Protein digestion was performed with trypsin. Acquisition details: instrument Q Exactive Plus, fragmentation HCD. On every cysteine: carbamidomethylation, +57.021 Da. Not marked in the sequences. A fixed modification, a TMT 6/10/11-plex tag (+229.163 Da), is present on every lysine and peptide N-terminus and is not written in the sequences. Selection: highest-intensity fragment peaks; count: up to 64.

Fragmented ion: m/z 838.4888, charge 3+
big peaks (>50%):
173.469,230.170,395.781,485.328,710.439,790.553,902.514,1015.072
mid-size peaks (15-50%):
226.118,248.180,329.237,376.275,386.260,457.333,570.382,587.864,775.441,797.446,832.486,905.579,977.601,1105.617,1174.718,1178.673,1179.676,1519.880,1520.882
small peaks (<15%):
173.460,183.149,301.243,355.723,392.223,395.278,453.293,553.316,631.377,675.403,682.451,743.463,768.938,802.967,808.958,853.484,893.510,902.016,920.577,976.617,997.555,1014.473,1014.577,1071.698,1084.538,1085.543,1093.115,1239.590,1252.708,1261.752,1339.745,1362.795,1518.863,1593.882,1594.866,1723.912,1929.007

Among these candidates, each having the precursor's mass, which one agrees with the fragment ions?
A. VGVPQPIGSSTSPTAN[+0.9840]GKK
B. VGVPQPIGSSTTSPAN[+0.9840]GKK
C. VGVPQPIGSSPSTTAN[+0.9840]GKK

Option A, VGVPQPIGSSTSPTAN[+0.9840]GKK. Looking at matched b and y ions, we get 26 for A, 23 for B and 20 for C.

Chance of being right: 0.99
Peak assignments:
m/z 395.781: y(3)²⁺
m/z 485.328: b(3)
m/z 710.439: b(5)
m/z 1015.072: y(16)²⁺
m/z 902.514: y(14)²⁺
m/z 230.170: intact tag
m/z 790.553: y(3)
m/z 1174.718: y(7)
m/z 587.864: y(7)²⁺
m/z 457.333: a(3)
m/z 386.260: b(2)
m/z 905.579: y(4)
m/z 226.118: int. PQ
m/z 376.275: y(1)
m/z 329.237: b(1)
m/z 832.486: p-H2O³⁺
m/z 797.446: y(12)²⁺
m/z 977.601: b(8)
m/z 1723.912: b(16)
m/z 920.577: b(7)
m/z 1261.752: y(8)
m/z 1339.745: b(12)
m/z 453.293: y(4)²⁺
m/z 301.243: a(1)
m/z 1593.882: y(12)
m/z 1518.863: y(11)-H2O
m/z 1093.115: y(18)²⁺
m/z 1362.795: y(9)
m/z 976.617: y(5)
m/z 1252.708: b(11)
m/z 893.510: y(14)-H2O²⁺
m/z 631.377: y(8)²⁺
m/z 768.938: y(11)²⁺